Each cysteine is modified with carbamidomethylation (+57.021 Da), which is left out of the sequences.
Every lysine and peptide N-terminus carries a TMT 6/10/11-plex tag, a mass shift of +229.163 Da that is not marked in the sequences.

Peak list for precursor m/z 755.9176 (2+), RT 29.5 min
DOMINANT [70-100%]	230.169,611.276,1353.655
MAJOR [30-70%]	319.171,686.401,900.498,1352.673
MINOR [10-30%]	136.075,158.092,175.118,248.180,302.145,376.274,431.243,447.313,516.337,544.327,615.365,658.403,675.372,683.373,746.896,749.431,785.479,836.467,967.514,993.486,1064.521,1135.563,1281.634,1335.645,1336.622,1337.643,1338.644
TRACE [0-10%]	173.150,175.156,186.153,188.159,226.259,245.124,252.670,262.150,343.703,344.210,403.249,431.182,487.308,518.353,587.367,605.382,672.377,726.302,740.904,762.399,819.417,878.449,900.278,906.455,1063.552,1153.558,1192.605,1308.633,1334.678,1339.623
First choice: GGSLMSGSSAAK, probability 0.99
PTMs: only the fixed ones; Formula: C57[13C]8H113N15[15N]2O21S; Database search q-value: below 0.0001; Protein match: Brefeldin A-inhibited guanine nucleotide-exchange protein 3 (ARFGEF3, Q5TH69); Species: Homo sapiens; Measured neutral mass: 1509.821 Da; Order not shown by the fragments: G1-G2
Peak identities: 230.169 (tag ion) | 344.210 (b2) | 376.274 (y1) | 403.249 (a3) | 431.243 (b3) | 447.313 (y2) | 516.337 (a4) | 518.353 (y3) | 544.327 (b4) | 587.367 (y4-H2O) | 605.382 (y4) | 675.372 (b5) | 749.431 (y6) | 762.399 (b6) | 819.417 (b7) | 836.467 (y7) | 906.455 (b8) | 967.514 (y8) | 993.486 (b9) | 1063.552 (y9-NH3) | 1064.521 (b10) | 1135.563 (b11)

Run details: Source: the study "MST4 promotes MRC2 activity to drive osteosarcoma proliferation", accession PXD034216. The sample was taken from Homo sapiens. Proteolysis: trypsin. The mass spectrometer used was Orbitrap Fusion, with HCD as the fragmentation method.